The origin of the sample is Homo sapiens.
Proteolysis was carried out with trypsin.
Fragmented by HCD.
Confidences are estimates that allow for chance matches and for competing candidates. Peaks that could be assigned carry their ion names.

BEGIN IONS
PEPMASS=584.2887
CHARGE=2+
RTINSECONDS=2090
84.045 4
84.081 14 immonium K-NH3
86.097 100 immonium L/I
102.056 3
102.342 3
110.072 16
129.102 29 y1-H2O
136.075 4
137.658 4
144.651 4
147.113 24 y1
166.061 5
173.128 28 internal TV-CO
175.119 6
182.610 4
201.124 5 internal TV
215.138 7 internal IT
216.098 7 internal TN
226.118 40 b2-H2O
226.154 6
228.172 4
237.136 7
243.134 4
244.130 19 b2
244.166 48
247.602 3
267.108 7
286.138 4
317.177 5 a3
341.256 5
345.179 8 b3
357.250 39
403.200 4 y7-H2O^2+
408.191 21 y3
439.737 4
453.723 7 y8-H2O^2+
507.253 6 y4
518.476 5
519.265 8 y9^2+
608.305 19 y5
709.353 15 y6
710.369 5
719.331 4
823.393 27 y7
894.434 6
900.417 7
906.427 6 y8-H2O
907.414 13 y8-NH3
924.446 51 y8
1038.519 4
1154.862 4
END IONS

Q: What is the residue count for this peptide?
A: 10 amino acid residues.

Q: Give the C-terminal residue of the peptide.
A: K (lysine).

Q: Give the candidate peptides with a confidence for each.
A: (+43.01)-SITNTTVC(+57.02)TK [almost certain]

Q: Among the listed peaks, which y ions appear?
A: y1, y3, y4, y5, y6, y7, y8 and y9.

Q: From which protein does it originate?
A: Splicing factor 1 (SF1, Q15637), residues 272 to 281.

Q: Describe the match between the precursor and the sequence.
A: Compared with the calculated m/z (584.2873), the error amounts to +2.3 ppm.

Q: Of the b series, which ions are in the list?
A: b2 and b3.